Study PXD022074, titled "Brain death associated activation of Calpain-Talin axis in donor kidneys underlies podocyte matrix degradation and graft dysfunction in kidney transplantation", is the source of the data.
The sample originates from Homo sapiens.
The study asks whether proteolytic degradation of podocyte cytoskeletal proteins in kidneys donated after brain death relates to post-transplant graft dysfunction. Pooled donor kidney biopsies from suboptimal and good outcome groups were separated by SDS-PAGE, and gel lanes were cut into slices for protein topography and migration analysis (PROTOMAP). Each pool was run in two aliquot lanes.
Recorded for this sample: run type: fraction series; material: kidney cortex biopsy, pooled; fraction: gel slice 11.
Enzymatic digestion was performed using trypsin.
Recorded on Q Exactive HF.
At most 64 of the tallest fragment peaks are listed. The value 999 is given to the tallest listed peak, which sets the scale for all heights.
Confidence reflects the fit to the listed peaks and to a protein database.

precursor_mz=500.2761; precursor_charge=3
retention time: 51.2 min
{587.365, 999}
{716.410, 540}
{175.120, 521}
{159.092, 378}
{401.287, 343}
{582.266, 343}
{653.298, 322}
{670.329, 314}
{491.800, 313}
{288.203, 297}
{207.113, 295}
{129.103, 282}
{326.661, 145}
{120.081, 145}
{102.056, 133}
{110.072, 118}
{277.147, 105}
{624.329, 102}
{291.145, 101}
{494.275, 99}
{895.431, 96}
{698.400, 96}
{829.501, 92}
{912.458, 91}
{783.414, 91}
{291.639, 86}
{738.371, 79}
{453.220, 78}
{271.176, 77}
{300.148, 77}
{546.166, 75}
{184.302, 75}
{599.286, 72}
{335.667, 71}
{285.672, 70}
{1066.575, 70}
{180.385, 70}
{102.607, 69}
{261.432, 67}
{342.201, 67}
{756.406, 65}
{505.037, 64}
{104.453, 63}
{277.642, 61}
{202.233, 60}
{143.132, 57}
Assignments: imm. E = 102.056; imm. W = 159.092; y1 = 175.120; y2-NH3 = 271.176; y4-NH3^2 = 285.672; y2 = 288.203; b5-H2O^2 = 291.145; b5-NH3^2 = 291.639; b5^2 = 300.148; b6-H2O^2 = 326.661; b6^2 = 335.667; y3 = 401.287; b4-NH3 = 453.220; precursor-H2O^3 = 494.275; b5-NH3 = 582.266; y4 = 587.365; b5 = 599.286; b6-NH3 = 653.298; b6 = 670.329; y5-H2O = 698.400; y5 = 716.410; b7 = 783.414; y6 = 829.501; b8-NH3 = 895.431; b8 = 912.458
Matches:
#1 QGRQEALEWLIR: 0.99
Monoisotopic mass: 1497.8052 Da
Precursor error: +0.8 ppm
Matched intensity: 71%
Cleavages seen: 7 of 11
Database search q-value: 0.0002
Protein match: Xaa-Pro aminopeptidase 1 (XPNPEP1, Q9NQW7)
Protein positions: 603-614
Protein's organism: Homo sapiens
Precursor neutral mass: 1497.806 Da
Stretches of unproven order: Q1-E5